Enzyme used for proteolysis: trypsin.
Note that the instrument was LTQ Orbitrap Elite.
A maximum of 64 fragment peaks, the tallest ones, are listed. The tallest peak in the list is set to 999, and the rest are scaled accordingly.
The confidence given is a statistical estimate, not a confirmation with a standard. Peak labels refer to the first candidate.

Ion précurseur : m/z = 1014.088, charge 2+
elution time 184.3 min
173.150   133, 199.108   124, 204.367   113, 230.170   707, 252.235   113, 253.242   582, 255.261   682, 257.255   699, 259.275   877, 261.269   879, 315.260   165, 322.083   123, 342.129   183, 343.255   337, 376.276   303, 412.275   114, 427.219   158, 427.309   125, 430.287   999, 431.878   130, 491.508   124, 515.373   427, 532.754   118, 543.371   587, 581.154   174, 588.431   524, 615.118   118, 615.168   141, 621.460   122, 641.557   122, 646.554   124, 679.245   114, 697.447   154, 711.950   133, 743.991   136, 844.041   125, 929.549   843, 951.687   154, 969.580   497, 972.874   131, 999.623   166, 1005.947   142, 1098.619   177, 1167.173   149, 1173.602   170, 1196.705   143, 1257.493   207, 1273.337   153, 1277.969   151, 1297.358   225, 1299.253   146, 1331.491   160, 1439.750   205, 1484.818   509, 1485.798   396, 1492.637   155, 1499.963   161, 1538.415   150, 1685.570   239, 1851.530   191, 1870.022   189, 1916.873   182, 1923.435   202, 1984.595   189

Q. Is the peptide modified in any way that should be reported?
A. Yep: a TMT 6/10/11-plex tag on the N-terminus and a TMT 6/10/11-plex tag on K14.

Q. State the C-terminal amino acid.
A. Lysine, i.e. K.

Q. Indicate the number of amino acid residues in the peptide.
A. It has 14 residues.

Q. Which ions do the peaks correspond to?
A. y1 (376.28), y3 (588.43), y6 (929.55), y11 (1484.82), b1 (343.26), b2 (430.29), b3 (543.37), b7 (969.58), b8 (1098.62), b11 (1439.75), b2-18 (412.28), a1 (315.26), a3 (515.37), DEP internal (342.13), PTLD internal (427.22), tag ion (230.17)

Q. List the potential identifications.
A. [TMT6plex]-LSLPTLDEPEDLVK[TMT6plex], 99%

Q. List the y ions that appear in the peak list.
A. y1, y3, y6 and y11.

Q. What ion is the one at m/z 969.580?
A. At m/z 969.580: b7, corresponding to the first 7 residues (LSLPTLD), charge 1+.

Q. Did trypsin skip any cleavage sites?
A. No.

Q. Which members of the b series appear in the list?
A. b1, b2, b3, b7, b8 and b11.